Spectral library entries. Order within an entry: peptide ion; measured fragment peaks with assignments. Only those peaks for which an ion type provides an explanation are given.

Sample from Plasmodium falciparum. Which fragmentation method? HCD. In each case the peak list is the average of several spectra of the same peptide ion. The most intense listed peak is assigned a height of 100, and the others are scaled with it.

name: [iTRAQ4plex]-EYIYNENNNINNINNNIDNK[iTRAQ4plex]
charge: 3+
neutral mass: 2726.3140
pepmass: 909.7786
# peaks
136.075	100 [Y immonium]
145.107	44 [whole tag]
200.138	32 [internal-NI-28]
202.081	27 [internal-DN-28]
228.133	31 [internal-NI]
229.094	84 [internal-NN]
230.076	26 [internal-DN]
244.091	26 [internal-NE]
274.151	25 [b1]
291.217	92 [y1]
342.175	21 [internal-NNI]
343.134	23 [internal-NNN]
388.231	26 [y2-17]
405.259	87 [y2]
437.217	67 [b2]
520.286	67 [y3]
522.302	32 [a3]
550.302	92 [b3]
633.367	30 [y4]
713.369	53 [b4]
827.404	41 [b5]
861.448	26 [y6]
956.443	33 [b6]
958.468	24 [y7-17]
975.497	44 [y7]
Confidence: 0.99